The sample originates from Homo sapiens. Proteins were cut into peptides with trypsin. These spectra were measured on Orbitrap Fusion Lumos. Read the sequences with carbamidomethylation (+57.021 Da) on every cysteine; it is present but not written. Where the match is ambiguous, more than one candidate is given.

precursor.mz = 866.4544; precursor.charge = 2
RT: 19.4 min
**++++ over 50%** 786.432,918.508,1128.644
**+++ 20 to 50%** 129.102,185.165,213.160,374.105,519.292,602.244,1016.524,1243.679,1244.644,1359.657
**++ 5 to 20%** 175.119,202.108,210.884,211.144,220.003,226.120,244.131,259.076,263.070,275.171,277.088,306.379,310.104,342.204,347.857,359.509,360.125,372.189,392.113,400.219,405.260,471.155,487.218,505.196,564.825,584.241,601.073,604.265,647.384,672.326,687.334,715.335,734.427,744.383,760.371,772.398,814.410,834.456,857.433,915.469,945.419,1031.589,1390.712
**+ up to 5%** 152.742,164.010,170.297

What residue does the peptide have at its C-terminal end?
Lysine, written K.

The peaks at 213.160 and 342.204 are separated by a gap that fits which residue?
Subtraction gives 129.044, which matches the residue mass of glutamate (E) (129.043).

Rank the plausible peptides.
VLEM(ox)DPLPSSKPFQK
Certainty: 0.99
Other possibilities: none

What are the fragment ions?
129.102 -> y1-18, 185.165 -> a2, 211.144 -> internal PL, 213.160 -> b2, 259.076 -> internal EM(ox)-18, 263.070 -> internal M(ox)D, 275.171 -> y2, 277.088 -> internal EM(ox), 342.204 -> b3, 360.125 -> internal M(ox)DP, 374.105 -> internal EM(ox)D-18, 392.113 -> internal EM(ox)D, 400.219 -> internal PSSK, 505.196 -> internal LEM(ox)D, 519.292 -> y4, 564.825 -> y10^2, 604.265 -> b5, 647.384 -> y5, 687.334 -> y12-17^2, 734.427 -> y6, 760.371 -> y13^2, 814.410 -> b7, 834.456 -> precursor-64^2, 857.433 -> precursor-18^2, 918.508 -> y8, 1031.589 -> y9, 1128.644 -> y10, 1243.679 -> y11, 1390.712 -> y12

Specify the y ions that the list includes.
y2, y4, y5, y6, y8, y9, y10, y11, y12 and y13.

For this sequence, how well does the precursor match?
The deviation from the calculated m/z of 866.4529 is +1.7 ppm.

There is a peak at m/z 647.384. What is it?
It is y5 at m/z 647.384: the last 5 residues (KPFQK), charge 1+.